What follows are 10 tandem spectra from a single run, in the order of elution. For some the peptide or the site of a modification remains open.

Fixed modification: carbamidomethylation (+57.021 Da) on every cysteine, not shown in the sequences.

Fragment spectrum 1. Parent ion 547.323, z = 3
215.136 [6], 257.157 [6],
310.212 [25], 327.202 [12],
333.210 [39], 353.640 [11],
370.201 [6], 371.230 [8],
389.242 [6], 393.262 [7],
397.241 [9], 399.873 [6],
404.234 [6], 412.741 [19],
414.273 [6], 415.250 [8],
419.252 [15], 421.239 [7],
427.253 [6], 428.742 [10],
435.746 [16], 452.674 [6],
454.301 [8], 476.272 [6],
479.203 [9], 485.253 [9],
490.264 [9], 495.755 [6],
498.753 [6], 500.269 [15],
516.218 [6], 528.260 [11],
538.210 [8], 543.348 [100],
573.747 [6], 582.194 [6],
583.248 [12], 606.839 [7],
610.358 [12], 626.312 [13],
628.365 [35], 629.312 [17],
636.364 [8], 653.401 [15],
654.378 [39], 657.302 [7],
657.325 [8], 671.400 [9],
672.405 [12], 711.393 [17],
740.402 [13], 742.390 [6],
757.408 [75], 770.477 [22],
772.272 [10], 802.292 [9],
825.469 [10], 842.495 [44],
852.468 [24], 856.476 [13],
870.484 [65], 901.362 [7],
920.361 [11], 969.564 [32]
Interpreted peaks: [(333.210, "y3 +VSK"), (543.348, "y5 +PI"), (671.400, "y6 +Q"), (770.477, "y7 +V"), (628.365, "b5"), (757.408, "b6 +E"), (870.484, "b7 +I"), (435.746, "b7^2"), (969.564, "b8 +V"), (654.378, "b11^2 +QPI"), (215.136, "y4-NH3^2"), (653.401, "y6-H2O"), (327.202, "y6-H2O^2"), (610.358, "b5-H2O"), (370.201, "b6-H2O^2"), (852.468, "b7-H2O"), (476.272, "b8-H2O^2"), (842.495, "a7"), (310.212, "internal-PIV"), (371.230, "internal-KEL"), (397.241, "internal-PIVS"), (500.269, "internal-KELE")]
Likeliest peptide: KKELEEIVQPIVSK
Conf.: 0.90
Matched intensity: 61%
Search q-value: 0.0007
Measured neutral mass: 1638.947 Da
Order not fixed by the main ion series: K1-E5, P10-I11, V12-K14

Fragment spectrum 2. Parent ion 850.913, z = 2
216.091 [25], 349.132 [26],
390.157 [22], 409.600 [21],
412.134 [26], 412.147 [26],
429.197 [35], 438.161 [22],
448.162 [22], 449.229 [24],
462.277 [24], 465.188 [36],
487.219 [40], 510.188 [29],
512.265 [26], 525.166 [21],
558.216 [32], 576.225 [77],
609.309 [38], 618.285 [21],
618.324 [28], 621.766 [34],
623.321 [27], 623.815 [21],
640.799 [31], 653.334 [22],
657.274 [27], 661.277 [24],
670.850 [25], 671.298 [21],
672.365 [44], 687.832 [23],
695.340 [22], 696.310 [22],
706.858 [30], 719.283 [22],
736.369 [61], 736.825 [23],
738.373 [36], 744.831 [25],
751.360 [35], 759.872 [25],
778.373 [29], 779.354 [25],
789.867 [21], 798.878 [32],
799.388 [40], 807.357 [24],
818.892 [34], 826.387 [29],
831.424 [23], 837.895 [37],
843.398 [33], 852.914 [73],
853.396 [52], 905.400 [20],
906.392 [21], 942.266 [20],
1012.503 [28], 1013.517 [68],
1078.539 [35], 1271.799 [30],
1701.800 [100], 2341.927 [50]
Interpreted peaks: [(736.369, "y6"), (1012.503, "y8 +YL"), (670.850, "y11^2 +SQL"), (448.162, "b5"), (576.225, "b6 +Q"), (672.365, "y6-CH4SO"), (831.424, "y7-H2O"), (618.324, "y10-H2O^2"), (558.216, "b6-H2O"), (671.298, "b7-H2O")]
Likeliest peptide: ADSSSQLYLQM[+15.9949]NSLK
Conf.: 0.90
Matched intensity: 18%
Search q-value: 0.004
Measured neutral mass: 1699.811 Da
Order not fixed by the main ion series: A1-S4, Y8-L9, Q10-K15

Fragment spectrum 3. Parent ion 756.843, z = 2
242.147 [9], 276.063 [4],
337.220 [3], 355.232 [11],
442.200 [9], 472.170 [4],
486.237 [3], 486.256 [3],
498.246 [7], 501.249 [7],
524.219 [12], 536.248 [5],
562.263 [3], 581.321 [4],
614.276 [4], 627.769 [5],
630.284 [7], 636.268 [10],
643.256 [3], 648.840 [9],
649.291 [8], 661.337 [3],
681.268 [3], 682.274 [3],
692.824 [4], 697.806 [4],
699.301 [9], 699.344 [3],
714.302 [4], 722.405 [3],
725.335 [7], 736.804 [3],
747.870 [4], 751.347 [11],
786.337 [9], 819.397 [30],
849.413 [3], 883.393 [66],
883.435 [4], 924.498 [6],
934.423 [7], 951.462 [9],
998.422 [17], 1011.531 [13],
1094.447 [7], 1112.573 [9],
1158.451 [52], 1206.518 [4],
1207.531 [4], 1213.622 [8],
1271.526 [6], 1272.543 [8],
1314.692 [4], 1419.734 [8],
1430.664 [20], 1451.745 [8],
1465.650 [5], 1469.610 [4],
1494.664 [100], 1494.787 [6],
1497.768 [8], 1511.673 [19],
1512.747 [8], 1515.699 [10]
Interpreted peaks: [(536.248, "y4"), (699.301, "y5 +Y"), (786.337, "y6 +S"), (883.393, "y7 +P"), (442.200, "y7^2"), (998.422, "y8 +D"), (1158.451, "y9 +C"), (1271.526, "y10 +I"), (636.268, "y10^2"), (692.824, "y11^2 +L"), (242.147, "b2 +QL"), (355.232, "b3 +I"), (630.284, "b5 +CD"), (682.274, "y5-NH3"), (819.397, "y7-CH4SO"), (934.423, "y8-CH4SO"), (1094.447, "y9-CH4SO"), (1207.531, "y10-CH4SO"), (627.769, "y10-NH3^2"), (337.220, "b3-H2O"), (498.246, "b4-NH3"), (1206.518, "b10-NH3")]
Likeliest peptide: QLICDPSYVM[+15.9949]DR
Conf.: 0.99
Matched intensity: 43%
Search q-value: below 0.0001
Measured neutral mass: 1511.671 Da
Order not fixed by the main ion series: V9-R12

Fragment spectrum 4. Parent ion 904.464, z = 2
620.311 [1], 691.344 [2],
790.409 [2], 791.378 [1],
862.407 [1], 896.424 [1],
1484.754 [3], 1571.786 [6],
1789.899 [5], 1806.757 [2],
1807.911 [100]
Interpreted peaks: [(791.378, "y7"), (862.407, "y8 +A"), (1484.754, "y16"), (1571.786, "y17 +S"), (620.311, "b7"), (691.344, "b8 +A"), (790.409, "b9 +V"), (1807.911, "precursor")]
Likeliest peptide: HVSPAGAAVGVALSEDEAK
Conf.: 0.90
Matched intensity: 94%
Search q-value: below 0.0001
Measured neutral mass: 1806.913 Da
Order not fixed by the main ion series: H1-V2, P4-A7, G10-V11, L13-K19

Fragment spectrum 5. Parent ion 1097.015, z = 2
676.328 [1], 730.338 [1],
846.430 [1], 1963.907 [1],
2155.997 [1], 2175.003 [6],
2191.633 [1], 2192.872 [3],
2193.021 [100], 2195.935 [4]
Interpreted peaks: [(676.328, "y6"), (846.430, "y8 +GL"), (1963.907, "y20"), (730.338, "b9"), (2193.021, "precursor")]
Likeliest peptide: GTAGLGGTDGETTTQGLDGLSER
Conf.: 0.60
Measured neutral mass: 2192.015 Da

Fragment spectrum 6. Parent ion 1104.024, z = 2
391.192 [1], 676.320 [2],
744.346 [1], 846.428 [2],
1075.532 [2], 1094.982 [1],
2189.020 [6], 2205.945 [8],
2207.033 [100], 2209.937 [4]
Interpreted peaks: [(391.192, "y3 +SER"), (676.320, "y6 +DGL"), (846.428, "y8 +GL"), (1075.532, "y10 +TQ"), (744.346, "b9"), (2207.033, "precursor")]
Likeliest peptide: GTAGLAGTDGETTTQGLDGLSER
Conf.: 0.60
Measured neutral mass: 2206.033 Da

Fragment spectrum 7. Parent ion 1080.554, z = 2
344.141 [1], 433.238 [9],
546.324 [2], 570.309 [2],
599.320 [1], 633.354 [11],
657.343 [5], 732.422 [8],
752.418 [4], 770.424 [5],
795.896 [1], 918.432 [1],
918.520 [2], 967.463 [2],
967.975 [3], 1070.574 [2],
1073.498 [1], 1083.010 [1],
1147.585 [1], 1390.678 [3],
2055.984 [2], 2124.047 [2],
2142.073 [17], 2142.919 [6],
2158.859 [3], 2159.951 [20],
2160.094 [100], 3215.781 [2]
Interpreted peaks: [(433.238, "y4"), (546.324, "y5 +L"), (633.354, "y6 +S"), (732.422, "y7 +V"), (918.520, "y9 +SV"), (1147.585, "y11 +DN"), (1390.678, "y13 +NE"), (795.896, "y15^2 +SI"), (967.463, "y18^2 +VDE"), (570.309, "b5"), (657.343, "b6 +S"), (770.424, "b7 +I"), (752.418, "b7-H2O"), (2160.094, "precursor"), (344.141, "internal-VDE")]
Likeliest peptide: LIVDESINEDNSVVSLSQAK
Conf.: 0.99
Matched intensity: 72%
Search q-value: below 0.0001
Measured neutral mass: 2159.093 Da
Order not fixed by the main ion series: V3-E5, N8-E9, D10-N11, S12-V13, S17-K20

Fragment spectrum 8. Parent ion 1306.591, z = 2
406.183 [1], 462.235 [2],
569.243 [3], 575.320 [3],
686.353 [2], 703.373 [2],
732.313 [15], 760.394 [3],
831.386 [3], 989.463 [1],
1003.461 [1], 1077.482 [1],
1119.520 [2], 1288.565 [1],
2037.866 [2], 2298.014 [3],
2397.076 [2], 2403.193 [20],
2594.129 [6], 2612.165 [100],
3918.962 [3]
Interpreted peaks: [(406.183, "y3 +CAR"), (569.243, "y4 +Y"), (732.313, "y5 +Y"), (831.386, "y6 +V"), (989.463, "y8 +SA"), (2037.866, "y17"), (2298.014, "y19 +FL"), (2397.076, "y20 +V"), (462.235, "b4"), (575.320, "b5 +L"), (703.373, "b6 +Q"), (760.394, "b7 +G"), (686.353, "b6-NH3")]
Likeliest peptide: NTVFLQGKNFETEDSAVYYCAR
Conf.: 0.90
Matched intensity: 24%
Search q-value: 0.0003
Measured neutral mass: 2611.167 Da
Order not fixed by the main ion series: N1-T2, K8-D14, S15-A16, C20-R22

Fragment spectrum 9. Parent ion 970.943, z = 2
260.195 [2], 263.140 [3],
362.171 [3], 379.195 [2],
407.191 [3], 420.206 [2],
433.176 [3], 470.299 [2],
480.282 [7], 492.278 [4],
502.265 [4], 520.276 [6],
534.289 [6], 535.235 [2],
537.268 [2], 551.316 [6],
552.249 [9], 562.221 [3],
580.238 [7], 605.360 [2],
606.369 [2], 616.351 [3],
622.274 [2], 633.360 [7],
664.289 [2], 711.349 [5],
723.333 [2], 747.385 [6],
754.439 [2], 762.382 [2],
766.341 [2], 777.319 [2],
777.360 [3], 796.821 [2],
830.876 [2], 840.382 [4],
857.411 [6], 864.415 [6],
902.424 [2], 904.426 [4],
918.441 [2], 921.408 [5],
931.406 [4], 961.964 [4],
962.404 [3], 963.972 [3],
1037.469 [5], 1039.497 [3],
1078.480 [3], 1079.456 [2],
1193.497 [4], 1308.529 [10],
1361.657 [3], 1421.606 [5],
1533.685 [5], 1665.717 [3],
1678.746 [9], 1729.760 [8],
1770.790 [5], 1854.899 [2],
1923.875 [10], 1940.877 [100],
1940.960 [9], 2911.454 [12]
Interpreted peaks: [(420.206, "y4"), (535.235, "y5 +D"), (664.289, "y6 +E"), (777.360, "y7 +L"), (1037.469, "y9 +PY"), (1361.657, "y12 +PNL"), (1770.790, "y15 +M[+15.9949]DF"), (433.176, "b4"), (580.238, "b5 +F"), (904.426, "b8 +PNL"), (552.249, "a5"), (961.964, "precursor-H2O^2")]
Likeliest peptide: LGM[+15.9949]DFPNLPYLEDGDTK
Conf.: 0.90
Matched intensity: 13%
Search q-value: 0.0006
Measured neutral mass: 1939.871 Da
Order not fixed by the main ion series: L1-G2, M3-D4, P6-L8, P9-Y10, G14-K17

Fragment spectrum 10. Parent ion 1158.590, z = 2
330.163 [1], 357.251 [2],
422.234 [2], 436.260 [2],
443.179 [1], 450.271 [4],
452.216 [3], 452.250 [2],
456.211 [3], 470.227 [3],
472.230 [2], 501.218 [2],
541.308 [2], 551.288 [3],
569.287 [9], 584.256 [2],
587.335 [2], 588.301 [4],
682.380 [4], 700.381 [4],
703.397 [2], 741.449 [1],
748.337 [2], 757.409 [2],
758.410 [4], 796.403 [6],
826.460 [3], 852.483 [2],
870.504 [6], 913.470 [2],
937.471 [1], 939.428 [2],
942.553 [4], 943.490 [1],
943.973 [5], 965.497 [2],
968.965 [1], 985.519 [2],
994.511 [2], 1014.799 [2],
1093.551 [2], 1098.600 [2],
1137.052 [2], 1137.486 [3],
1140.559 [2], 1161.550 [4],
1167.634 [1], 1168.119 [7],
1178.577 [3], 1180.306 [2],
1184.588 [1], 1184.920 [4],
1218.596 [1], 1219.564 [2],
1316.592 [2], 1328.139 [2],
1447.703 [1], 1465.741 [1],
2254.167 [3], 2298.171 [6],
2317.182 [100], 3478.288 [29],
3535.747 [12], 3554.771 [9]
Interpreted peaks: [(450.271, "y4"), (796.403, "y7 +SCV"), (1161.550, "y10 +TTY"), (1218.596, "y11 +G"), (965.497, "y18^2"), (330.163, "b3 +ESI"), (700.381, "b7"), (757.409, "b8 +G"), (870.504, "b9 +I"), (985.519, "b10 +D"), (1098.600, "b11 +L"), (470.227, "b5-H2O"), (569.287, "b6-H2O"), (682.380, "b7-H2O"), (852.483, "b9-H2O")]
Likeliest peptide: ESIGTVIGIDLGTTYSCVGVFK
Conf.: 0.90
Matched intensity: 17%
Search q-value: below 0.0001
Measured neutral mass: 2315.165 Da
Order not fixed by the main ion series: E1-I3, T5-I7, T13-Y15, S16-V18, G19-K22

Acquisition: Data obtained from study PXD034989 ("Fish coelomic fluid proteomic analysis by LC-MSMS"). The peptides result from digestion with trypsin. Instrument used: timsTOF Pro.